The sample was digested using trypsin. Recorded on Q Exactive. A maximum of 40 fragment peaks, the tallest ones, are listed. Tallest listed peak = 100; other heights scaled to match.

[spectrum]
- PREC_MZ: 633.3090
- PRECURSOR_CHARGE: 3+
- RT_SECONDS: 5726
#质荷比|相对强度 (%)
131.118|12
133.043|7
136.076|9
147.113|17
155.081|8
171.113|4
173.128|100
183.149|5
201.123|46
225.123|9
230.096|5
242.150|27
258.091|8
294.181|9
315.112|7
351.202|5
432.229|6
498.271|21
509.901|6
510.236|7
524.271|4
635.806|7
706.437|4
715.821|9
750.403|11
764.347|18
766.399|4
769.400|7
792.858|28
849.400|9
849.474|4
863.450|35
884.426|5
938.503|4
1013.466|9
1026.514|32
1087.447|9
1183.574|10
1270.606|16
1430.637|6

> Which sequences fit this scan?
1. SLLGPC[Carbamidomethyl]SGIEDRDFGFK (0.99)

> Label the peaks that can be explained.
y1 (147.11), y2 (294.18), y3 (351.20), y4 (498.27), y6 (769.40), y7 (884.43), y8 (1013.47), y10 (1183.57), y11 (1270.61), y11^2+ (635.81), y12 (1430.64), y12^2+ (715.82), y13^2+ (764.35), y14^2+ (792.86), y15^2+ (849.40), b2 (201.12), a2 (173.13), internal GP (155.08), internal LG (171.11), internal PC[Carbamidomethyl]-CO (230.10), internal PC[Carbamidomethyl] (258.09), internal GPC[Carbamidomethyl] (315.11), immonium C(cam) (133.04)

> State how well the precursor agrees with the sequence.
The computed m/z is 633.3086; the error is therefore +0.6 ppm.

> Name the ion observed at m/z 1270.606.
The ion at m/z 1270.606 is y11, corresponding to the last 11 residues (SGIEDRDFGFK), charge 1+.

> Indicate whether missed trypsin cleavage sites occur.
Yes: after R12 (1 in all).